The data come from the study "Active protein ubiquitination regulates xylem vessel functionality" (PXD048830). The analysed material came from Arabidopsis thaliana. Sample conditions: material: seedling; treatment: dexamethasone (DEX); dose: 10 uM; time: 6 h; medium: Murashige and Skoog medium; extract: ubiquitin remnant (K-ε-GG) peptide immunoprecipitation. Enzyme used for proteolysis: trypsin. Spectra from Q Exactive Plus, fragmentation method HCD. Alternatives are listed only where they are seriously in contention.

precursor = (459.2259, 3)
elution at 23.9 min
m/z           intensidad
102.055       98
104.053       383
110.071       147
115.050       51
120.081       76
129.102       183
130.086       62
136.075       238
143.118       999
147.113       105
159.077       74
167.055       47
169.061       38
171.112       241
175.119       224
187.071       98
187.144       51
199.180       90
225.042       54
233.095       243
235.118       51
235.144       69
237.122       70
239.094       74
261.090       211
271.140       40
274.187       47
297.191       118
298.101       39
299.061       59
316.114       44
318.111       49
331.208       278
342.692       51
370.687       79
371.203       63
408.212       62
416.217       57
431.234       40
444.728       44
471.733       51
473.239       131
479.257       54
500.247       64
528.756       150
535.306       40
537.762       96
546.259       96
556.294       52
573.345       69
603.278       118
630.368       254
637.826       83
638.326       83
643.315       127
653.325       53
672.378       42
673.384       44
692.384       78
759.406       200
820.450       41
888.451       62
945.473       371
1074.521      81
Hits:
* GLMEGEEGK(+114.04)GVR (99%)
Formula: C55H94N18O21S
Precursor error: -0.2 ppm
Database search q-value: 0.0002
Residues the ladder does not order: G1-L2
Peak labels:
143.118,a2
104.053,imm. M
945.473,y8
331.208,y3
630.368,y5
233.095,int(ME-CO)
171.112,b2
175.119,y1
261.090,int(ME)
759.406,y6
528.756,y9-H2O^2+
473.239,y8^2+
603.278,y10^2+
187.071,int(EG)
102.055,imm. E
537.762,y9^2+
1074.521,y9
159.077,int(EG-CO)
573.345,y4
371.203,y6-H2O^2+
888.451,y7
318.111,int(MEG)
274.187,y2
316.114,int(EGE)
444.728,y7^2+
298.101,int(EGE-H2O)
169.061,int(EG-H2O)